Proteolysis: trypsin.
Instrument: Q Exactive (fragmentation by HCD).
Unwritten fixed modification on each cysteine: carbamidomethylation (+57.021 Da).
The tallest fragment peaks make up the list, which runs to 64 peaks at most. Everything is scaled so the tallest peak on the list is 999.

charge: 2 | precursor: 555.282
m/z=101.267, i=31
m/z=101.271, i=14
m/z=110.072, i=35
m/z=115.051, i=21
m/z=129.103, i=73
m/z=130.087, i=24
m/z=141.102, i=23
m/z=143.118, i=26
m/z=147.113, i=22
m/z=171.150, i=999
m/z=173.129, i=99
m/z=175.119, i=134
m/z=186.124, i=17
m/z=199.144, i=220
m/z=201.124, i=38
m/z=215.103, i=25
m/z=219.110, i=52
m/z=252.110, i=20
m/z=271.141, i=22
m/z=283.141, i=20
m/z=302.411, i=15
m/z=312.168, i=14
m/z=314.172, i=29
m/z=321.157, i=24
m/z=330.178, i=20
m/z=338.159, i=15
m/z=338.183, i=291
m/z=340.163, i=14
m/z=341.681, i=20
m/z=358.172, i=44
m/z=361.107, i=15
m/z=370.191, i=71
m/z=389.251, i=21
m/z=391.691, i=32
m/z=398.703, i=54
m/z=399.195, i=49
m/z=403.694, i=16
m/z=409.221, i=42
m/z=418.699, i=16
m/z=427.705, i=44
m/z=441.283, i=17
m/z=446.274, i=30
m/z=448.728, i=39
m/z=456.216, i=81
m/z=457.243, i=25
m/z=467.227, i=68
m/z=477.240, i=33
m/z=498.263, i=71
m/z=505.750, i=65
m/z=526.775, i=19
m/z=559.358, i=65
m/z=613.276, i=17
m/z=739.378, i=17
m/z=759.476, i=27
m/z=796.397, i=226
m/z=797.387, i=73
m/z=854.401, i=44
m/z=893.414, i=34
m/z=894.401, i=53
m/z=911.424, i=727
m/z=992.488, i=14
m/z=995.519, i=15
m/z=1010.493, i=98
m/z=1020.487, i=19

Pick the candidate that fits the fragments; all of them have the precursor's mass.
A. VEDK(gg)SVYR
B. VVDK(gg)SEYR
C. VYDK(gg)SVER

Answer: B
Totals of matched b and y ions: 4 for A, 11 for B and 3 for C.

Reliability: high
Fragment assignments:
175.119,y1
338.183,y2
467.227,y3
796.397,y5
398.703,y5²⁺
911.424,y6
456.216,y6²⁺
1010.493,y7
505.750,y7²⁺
199.144,b2
314.172,b3
321.157,y2-NH3
893.414,y6-H2O
894.401,y6-NH3
992.488,y7-H2O
171.150,a2
215.103,internal VD
312.168,internal K(gg)S-H2O
330.178,internal K(gg)S
358.172,internal DK(gg)
457.243,internal VDK(gg)